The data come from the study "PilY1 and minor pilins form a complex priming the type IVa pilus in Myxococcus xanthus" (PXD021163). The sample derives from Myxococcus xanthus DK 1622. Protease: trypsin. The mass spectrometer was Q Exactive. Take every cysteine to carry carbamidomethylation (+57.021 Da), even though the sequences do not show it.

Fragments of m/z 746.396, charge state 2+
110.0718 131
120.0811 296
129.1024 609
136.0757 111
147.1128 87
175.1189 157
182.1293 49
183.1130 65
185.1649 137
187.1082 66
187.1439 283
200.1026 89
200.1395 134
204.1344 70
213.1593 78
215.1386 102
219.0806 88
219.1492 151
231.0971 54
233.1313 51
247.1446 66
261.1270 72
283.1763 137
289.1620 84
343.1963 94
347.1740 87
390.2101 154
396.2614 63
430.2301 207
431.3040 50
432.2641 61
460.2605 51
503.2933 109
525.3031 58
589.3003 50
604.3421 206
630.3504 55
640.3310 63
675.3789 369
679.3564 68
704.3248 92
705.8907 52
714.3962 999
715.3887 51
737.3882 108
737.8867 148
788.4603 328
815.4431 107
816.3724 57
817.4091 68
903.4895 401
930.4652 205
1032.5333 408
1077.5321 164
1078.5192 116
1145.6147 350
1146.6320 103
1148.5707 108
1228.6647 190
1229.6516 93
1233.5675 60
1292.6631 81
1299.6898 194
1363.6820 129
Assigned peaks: {"175.1189": "y1", "182.1293": "b2-H2O", "183.1130": "b2-NH3", "200.1395": "b2", "283.1763": "b3-CH4SO", "289.1620": "y3", "347.1740": "b3", "390.2101": "y4", "396.2614": "b4-CH4SO", "432.2641": "a4", "460.2605": "b4", "503.2933": "y5", "525.3031": "b5-CH4SO", "589.3003": "b5", "604.3421": "y6", "640.3310": "b6-CH4SO", "675.3789": "y7", "704.3248": "b6", "714.3962": "prec-CH4SO^2", "737.3882": "prec-H2O^2", "737.8867": "prec-NH3^2", "788.4603": "y8", "817.4091": "b7", "903.4895": "y9", "1032.5333": "y10", "1145.6147": "y11", "1292.6631": "y12", "1299.6898": "y13-CH4SO", "1363.6820": "y13"}
Proposed peptides:
1. KAM(+15.99)LEDIATLTGGR, probability 99%
Chemical formula: C62H110N18O22S; Intensity explained: 55%; Cleavages seen: 12 of 13; Protein: Chaperonin GroEL 2 (groEL2, Q1D2S1); Species: Myxococcus xanthus; Precursor neutral mass: 1490.777 Da; Order not shown by the fragments: none